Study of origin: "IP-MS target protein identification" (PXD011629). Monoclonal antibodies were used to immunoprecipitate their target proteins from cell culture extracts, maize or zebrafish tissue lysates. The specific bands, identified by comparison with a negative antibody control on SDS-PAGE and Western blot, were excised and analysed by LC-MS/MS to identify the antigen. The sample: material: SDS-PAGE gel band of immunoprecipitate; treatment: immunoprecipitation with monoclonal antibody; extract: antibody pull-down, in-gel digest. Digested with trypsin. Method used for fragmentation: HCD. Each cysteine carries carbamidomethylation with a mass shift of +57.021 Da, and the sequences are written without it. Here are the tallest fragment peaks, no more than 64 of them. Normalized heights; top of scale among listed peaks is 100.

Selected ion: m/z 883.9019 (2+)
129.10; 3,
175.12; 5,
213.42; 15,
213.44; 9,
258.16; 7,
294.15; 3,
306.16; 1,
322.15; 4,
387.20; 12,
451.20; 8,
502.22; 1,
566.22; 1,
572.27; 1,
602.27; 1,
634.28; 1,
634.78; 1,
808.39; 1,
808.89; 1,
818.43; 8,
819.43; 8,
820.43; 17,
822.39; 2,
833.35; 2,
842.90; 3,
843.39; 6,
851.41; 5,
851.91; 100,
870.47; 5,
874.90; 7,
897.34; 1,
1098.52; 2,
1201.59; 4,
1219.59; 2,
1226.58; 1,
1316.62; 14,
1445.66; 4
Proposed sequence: KIEEVRDAMEN[+0.9840]EM[+15.9949]R [moderate, 80%]
Identified fragments: y1 at 175.12, y2-CH4SO at 258.16, y2 at 322.15, y3-CH4SO at 387.20, y3 at 451.20, y4-CH4SO at 502.22, y4 at 566.22, y10-CH4SO++ at 602.27, y10++ at 634.28, y10++ isotope at 634.78, y7-CH4SO at 833.35, p-CH4SO++ at 851.91, b7 at 870.47, p-H2O++ at 874.90, y7 at 897.34, b10 at 1201.59, b11 at 1316.62, b12 at 1445.66